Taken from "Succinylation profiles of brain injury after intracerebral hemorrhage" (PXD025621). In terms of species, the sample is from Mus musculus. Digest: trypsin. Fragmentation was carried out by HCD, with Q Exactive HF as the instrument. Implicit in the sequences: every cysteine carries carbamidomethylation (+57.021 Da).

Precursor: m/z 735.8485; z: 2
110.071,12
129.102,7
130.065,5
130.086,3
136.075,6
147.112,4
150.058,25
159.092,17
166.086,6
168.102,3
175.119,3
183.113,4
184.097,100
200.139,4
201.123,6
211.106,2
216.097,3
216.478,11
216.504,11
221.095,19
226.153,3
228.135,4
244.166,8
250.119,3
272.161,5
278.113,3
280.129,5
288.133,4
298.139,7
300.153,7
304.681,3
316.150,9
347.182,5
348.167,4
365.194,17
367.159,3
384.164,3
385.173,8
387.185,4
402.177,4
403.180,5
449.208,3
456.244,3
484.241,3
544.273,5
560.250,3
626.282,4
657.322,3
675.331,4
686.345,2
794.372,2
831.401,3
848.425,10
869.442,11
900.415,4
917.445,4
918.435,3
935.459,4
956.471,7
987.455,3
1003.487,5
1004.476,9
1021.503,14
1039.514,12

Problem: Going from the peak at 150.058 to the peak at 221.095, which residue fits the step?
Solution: Delta = 71.037; match: alanine (A) (residue mass 71.037).

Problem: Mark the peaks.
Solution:
y1 +M	150.058
y2 +A	221.095
y3 +K[Succinyl]	449.208
b2 +QV	228.135
b3 +H	365.194
b8	848.425
b9 +S	935.459
b2-NH3	211.106
b3-H2O	347.182
b3-NH3	348.167
b5-NH3	560.250
b8-NH3	831.401
b9-H2O	917.445
b9-NH3	918.435
b10-H2O	1004.476
a2	200.139
int TGI	272.161
int SSK[Succinyl]-H2O	385.173
int SK[Succinyl]A	387.185
int SSK[Succinyl]	403.180
int PDTGI	484.241
immonium H	110.071

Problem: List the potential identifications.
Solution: QVHPDTGISSK[Succinyl]AM
Assignment confidence: 0.90

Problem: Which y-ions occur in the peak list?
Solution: y1, y2 and y3.

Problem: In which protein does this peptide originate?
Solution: H2B.U histone 2 (H2bu2, Q9D2U9), residues 48 to 60; the same sequence is also encoded elsewhere (other genes: 15).

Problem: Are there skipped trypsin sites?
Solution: No, none.

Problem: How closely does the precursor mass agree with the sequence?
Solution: With a calculated m/z of 735.8483, the error comes to +0.3 ppm.